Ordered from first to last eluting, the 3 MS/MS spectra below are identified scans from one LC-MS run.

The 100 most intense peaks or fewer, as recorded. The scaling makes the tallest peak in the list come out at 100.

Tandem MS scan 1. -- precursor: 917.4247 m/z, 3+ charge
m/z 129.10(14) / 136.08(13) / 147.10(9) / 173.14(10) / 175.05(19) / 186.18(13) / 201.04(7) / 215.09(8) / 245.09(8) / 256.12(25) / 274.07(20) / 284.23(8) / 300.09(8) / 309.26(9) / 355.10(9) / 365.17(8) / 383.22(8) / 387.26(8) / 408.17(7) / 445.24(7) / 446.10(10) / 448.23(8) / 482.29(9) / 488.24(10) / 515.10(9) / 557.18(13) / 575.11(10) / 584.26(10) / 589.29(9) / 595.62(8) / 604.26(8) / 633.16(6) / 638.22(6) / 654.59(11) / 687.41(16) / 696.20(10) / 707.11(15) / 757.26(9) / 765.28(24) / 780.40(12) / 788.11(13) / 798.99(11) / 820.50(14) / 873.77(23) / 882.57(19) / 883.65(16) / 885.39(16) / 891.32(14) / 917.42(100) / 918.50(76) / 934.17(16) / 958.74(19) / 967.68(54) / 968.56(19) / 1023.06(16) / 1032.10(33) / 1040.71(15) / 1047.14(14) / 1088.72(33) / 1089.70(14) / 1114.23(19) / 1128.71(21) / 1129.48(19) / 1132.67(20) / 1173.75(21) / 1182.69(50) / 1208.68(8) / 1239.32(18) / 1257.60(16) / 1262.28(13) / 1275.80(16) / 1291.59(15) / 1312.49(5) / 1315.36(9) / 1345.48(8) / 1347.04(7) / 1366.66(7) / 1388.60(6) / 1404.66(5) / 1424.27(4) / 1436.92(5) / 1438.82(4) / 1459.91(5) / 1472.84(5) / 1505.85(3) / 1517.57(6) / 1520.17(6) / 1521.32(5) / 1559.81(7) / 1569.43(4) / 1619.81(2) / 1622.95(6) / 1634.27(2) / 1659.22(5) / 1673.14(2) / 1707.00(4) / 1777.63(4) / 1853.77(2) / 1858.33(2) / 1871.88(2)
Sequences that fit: {"SSVITSLEGLGSDNVFSSHEDNHYR": "secure, 99%"}
Precursor error: -2.1 ppm; Backbone bonds with an ion: 11 of 24
Fragment matches: 589.29: y4, 1291.59: y10, 1619.81: y13, 882.57: y15^2+, 967.68: y17^2+, 1032.10: y18^2+, 1088.72: y19^2+, 1182.69: y21^2+, 1239.32: y22^2+, 274.07: b3, 387.26: b4, 488.24: b5, 575.11: b6, 891.32: b18^2+, 1023.06: y18-H2O^2+, 256.12: b3-H2O, 147.10: a2, 175.05: y1 or b2, 557.18: b6-H2O or b12-H2O^2+, 136.08: imm. Y

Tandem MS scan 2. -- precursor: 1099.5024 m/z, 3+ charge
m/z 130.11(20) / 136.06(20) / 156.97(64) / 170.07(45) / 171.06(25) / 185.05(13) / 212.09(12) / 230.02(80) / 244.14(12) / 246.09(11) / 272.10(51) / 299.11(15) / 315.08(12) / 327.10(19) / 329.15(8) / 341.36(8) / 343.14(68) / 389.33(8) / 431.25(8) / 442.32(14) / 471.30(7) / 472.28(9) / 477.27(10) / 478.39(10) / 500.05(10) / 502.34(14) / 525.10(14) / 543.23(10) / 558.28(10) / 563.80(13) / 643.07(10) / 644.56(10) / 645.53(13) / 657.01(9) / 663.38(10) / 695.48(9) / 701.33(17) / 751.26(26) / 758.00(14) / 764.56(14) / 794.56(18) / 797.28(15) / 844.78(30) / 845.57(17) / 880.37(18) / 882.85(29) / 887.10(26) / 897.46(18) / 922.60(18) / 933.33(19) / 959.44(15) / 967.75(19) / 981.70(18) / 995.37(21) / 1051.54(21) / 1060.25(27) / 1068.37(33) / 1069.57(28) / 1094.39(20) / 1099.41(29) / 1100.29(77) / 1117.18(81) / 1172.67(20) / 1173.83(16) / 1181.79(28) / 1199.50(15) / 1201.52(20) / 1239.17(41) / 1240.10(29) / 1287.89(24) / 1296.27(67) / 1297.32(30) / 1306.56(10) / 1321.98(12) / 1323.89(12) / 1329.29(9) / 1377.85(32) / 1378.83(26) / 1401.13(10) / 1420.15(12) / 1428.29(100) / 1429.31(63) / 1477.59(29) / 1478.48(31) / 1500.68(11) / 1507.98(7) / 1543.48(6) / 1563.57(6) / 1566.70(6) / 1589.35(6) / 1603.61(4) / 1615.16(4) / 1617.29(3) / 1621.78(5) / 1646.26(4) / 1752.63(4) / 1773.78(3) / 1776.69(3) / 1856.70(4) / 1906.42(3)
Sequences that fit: {"DNIVTYNDEGGGEEDTQAFDIGTLRNPEAR": "secure, 99%"}
Precursor error: -0.3 ppm; Backbone bonds with an ion: 13 of 29
Fragment matches: 246.09: y2, 472.28: y4, 794.56: y14^2+, 844.78: y15^2+, 1060.25: y19^2+, 1117.18: y21^2+, 1181.79: y22^2+, 1239.17: y23^2+, 1296.27: y24^2+, 1377.85: y25^2+, 1428.29: y26^2+, 1477.59: y27^2+, 230.02: b2, 343.14: b3, 442.32: b4, 543.23: b5, 272.10: b5^2+, 156.97: y1-H2O, 1172.67: y22-H2O^2+, 212.09: b2-H2O, 315.08: a3, 563.80: y15^3+ or y10^2+, 136.06: imm. Y

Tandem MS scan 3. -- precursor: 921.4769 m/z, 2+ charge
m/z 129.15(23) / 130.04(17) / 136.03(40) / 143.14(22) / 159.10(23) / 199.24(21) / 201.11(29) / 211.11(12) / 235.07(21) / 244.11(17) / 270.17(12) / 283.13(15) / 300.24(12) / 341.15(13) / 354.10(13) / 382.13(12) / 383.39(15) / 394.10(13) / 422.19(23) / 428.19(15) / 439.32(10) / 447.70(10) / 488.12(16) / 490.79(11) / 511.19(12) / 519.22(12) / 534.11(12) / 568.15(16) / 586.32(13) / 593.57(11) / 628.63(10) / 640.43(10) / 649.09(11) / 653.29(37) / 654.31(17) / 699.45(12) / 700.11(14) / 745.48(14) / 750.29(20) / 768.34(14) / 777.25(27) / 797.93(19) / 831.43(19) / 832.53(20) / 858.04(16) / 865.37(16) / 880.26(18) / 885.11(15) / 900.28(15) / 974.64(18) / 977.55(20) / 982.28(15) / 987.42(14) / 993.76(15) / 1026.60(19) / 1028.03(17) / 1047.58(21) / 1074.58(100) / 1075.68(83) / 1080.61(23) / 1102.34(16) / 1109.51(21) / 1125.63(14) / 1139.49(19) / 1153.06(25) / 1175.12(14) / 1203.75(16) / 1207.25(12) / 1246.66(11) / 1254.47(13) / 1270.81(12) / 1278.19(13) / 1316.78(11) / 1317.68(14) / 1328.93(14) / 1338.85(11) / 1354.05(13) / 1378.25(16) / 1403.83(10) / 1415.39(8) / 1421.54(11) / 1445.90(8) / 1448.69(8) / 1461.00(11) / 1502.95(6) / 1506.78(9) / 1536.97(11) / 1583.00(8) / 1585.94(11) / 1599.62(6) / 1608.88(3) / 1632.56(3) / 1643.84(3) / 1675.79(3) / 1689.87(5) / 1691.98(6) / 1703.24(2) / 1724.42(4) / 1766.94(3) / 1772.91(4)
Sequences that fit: {"SM[Oxidation]FGSLEPPNIPQALPK": "secure, 99%"}
Precursor error: -0.0 ppm; Backbone bonds with an ion: 10 of 16
Fragment matches: 244.11: y2, 428.19: y4, 653.29: y6, 977.55: y9, 1074.58: y10, 1203.75: y11, 1316.78: y12, 1403.83: y13, 235.07: b2, 382.13: b3, 768.34: b7, 865.37: b8, 129.15: y1-H2O, 750.29: b7-H2O, 354.10: a3, 654.31: y6 M+1, 1075.68: y10 M+1

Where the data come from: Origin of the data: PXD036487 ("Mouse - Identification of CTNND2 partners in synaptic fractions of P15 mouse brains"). Sample source (organism): Mus musculus. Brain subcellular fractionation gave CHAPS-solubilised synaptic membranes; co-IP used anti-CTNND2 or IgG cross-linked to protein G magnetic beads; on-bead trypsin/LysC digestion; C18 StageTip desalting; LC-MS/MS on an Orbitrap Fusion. Experimental condition: strain: Swiss; material: brain synaptic membrane fraction; time: postnatal day 15. Protease used: trypsin. MS instrument: Orbitrap Fusion | fragmentation: HCD. Low-resolution MS/MS; allow 0.5 m/z on fragment masses.